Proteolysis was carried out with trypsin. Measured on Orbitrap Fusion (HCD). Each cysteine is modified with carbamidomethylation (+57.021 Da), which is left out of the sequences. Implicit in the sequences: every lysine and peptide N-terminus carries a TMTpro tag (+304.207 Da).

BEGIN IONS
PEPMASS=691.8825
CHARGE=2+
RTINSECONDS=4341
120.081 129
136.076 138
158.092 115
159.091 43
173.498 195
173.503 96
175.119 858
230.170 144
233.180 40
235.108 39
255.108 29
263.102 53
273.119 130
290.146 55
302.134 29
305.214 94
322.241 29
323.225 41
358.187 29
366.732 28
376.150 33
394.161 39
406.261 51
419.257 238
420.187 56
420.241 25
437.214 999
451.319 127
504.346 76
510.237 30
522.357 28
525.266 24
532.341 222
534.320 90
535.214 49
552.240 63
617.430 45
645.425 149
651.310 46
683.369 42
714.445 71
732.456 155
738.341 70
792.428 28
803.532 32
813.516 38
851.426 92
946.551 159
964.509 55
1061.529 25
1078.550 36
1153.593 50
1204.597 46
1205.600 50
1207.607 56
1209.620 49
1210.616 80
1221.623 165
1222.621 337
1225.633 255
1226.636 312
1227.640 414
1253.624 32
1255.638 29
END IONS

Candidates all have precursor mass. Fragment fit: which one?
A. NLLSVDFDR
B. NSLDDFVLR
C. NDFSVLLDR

A - NLLSVDFDR. A count of matched b and y ions gives 13 for A, 3 for B and 4 for C.

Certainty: almost certain
Assignments: 175.119 y1; 290.146 y2; 437.214 y3; 552.240 y4; 651.310 y5; 738.341 y6; 851.426 y7; 964.509 y8; 419.257 b1; 532.341 b2; 645.425 b3; 732.456 b4; 946.551 b6; 158.092 y1-NH3; 273.119 y2-NH3; 420.187 y3-NH3; 535.214 y4-NH3; 714.445 b4-H2O; 813.516 b5-H2O; 504.346 a2; 617.430 a3; 683.369 precursor-NH3^2+; 235.108 int(DF-CO); 263.102 int(DF); 302.134 int(SVD); 120.081 immonium F; 305.214 tag ion